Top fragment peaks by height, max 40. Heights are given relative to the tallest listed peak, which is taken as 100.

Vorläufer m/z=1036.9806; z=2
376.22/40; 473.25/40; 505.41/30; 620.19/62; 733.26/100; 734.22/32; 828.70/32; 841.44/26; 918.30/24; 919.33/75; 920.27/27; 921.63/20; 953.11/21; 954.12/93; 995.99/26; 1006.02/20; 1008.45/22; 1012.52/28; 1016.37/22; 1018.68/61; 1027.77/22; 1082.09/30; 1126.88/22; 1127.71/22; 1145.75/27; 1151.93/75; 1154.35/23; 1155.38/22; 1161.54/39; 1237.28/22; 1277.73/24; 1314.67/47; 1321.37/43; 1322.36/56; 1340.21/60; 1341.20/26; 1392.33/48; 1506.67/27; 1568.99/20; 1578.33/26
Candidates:
1. MFSEADAC(+57.02)ELWIDEK(+229.16) (prob. 0.99)
Mods: carbamidomethylation on C8 and a TMT 6/10/11-plex tag on K15; Chemical formula: C88[13C]4H138N19[15N]O30S2; Share of listed intensity explained: 48%; Cleavages seen: 9 of 14; Observed mass: 2071.947 Da; Order not fixed by the main ion series: M1-E4, A5-D6, E9-L10
Matched peaks:
376.22/40 = y1; 473.25/40 = unknown; 505.41/30 = y2; 620.19/62 = y3; 733.26/100 = y4; 734.22/32 = y4 iso1; 828.70/32 = unknown; 841.44/26 = unknown; 918.30/24 = unknown; 919.33/75 = y5; 920.27/27 = y5 iso1; 921.63/20 = unknown; 953.11/21 = unknown; 954.12/93 = unknown; 995.99/26 = unknown; 1006.02/20 = unknown; 1008.45/22 = unknown; 1012.52/28 = unknown; 1016.37/22 = unknown; 1018.68/61 = unknown; 1027.77/22 = prec-H2O++; 1082.09/30 = unknown; 1126.88/22 = unknown; 1127.71/22 = unknown; 1145.75/27 = unknown; 1151.93/75 = unknown; 1154.35/23 = b10; 1155.38/22 = unknown; 1161.54/39 = y7; 1237.28/22 = unknown; 1277.73/24 = unknown; 1314.67/47 = unknown; 1321.37/43 = y8; 1322.36/56 = b11-H2O; 1340.21/60 = b11; 1341.20/26 = b11 iso1; 1392.33/48 = y9; 1506.67/27 = unknown; 1568.99/20 = unknown; 1578.33/26 = y11

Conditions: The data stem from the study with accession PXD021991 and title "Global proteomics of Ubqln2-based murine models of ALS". The study's record names Homo sapiens and Mus musculus. Experimental condition: material: hippocampus; tmt channels: Ubqln2 knockout and wild type littermates mixed; method: TMT10-plex SPS-MS3, Orbitrap Fusion; fraction: 7. The proteins were cleaved with trypsin. Fragmentation: CID. MS2 resolution: low (0.5 m/z tolerance).